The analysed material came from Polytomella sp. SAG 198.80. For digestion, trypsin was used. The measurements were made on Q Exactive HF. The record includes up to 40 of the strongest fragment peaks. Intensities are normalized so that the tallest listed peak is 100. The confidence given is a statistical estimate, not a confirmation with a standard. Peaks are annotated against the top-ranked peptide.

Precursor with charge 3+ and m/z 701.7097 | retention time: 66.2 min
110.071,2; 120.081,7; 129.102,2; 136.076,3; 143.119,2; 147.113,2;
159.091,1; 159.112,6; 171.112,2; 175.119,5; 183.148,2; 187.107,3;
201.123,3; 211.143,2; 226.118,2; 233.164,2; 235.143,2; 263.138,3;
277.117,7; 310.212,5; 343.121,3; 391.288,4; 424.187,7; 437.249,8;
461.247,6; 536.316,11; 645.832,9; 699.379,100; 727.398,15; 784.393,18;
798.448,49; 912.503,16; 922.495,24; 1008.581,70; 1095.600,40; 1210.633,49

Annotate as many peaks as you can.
[(175.119, "y(1) +R"), (437.249, "y(3) +VY"), (536.316, "y(4) +V"), (699.379, "y(5) +Y"), (798.448, "y(6) +V"), (1008.581, "y(8) +PL"), (1095.600, "y(9) +S"), (1210.633, "y(10) +D"), (187.107, "b(2) +SV"), (159.112, "a(2)"), (143.119, "int(AV-CO)"), (171.112, "int(AV)"), (183.148, "int(PL-CO)"), (211.143, "int(PL)"), (235.143, "int(VY-CO)"), (263.138, "int(VY)"), (277.117, "int(FE)"), (310.212, "int(PLV)"), (424.187, "int(FEF)"), (120.081, "F immonium"), (136.076, "Y immonium")]

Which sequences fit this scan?
* SVFEFLAVDSPLVYVVYR	99%

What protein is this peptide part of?
Attractin/MKLN-like beta-propeller domain-containing protein (PPAR00522_LOCUS9740, A0A7S0UVS6, Polytomella parva), residues 408 to 425.

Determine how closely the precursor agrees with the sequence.
The theoretical m/z is 701.7102, which gives an error of -0.7 ppm.